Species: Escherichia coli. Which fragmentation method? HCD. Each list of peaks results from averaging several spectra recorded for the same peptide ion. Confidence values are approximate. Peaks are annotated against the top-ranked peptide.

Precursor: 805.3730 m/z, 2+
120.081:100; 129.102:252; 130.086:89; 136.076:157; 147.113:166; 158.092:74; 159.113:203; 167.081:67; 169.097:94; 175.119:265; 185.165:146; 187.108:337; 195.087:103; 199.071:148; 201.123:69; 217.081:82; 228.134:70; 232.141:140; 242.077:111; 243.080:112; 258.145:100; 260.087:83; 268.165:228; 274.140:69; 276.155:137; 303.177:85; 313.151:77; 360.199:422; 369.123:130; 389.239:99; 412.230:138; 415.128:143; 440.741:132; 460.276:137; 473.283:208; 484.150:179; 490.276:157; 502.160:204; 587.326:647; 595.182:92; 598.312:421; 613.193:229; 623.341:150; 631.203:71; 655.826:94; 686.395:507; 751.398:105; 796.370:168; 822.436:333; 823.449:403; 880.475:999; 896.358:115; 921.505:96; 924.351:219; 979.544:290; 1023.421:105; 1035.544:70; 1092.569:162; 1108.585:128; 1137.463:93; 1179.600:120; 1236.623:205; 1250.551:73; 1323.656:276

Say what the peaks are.
175.12 [y1]; 232.14 [y2]; 303.18 [y3]; 360.20 [y4]; 473.28 [y5]; 587.33 [y6]; 686.40 [y7]; 823.45 [y8]; 412.23 [y8++]; 880.48 [y9]; 440.74 [y9++]; 979.54 [y10]; 490.28 [y10++]; 1108.59 [y11]; 598.31 [y12++]; 655.83 [y13++]; 243.08 [b2]; 415.13 [b4]; 502.16 [b5]; 631.20 [b6]; 924.35 [b9]; 1023.42 [b10]; 1137.46 [b11]; 1250.55 [b12]; 158.09 [y1-NH3]; 484.15 [b5-H2O]; 613.19 [b6-H2O]; 896.36 [a9]; 796.37 [precursor-H2O++]; 195.09 [internal-GH]; 199.07 [internal-SE-H2O]; 217.08 [internal-SE]; 228.13 [internal-NL]; 242.08 [internal-GN[Deamidated]S-H2O]; 260.09 [internal-GN[Deamidated]S]

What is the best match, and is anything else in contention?
Q[Gln->pyro-Glu]MGN[Deamidated]SEVGHVNLGAGR
Est. probability: 99%

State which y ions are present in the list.
y1, y2, y3, y4, y5, y6, y7, y8, y9, y10, y11, y12 and y13.

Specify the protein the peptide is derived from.
2,3-bisphosphoglycerate-independent phosphoglycerate mutase (gpmI, P37689), residues 60 to 75.

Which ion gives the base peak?
It is y9 at m/z 880.475: the last 9 residues (GHVNLGAGR), charge 1+.

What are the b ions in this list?
b2, b4, b5, b6, b9, b10, b11 and b12.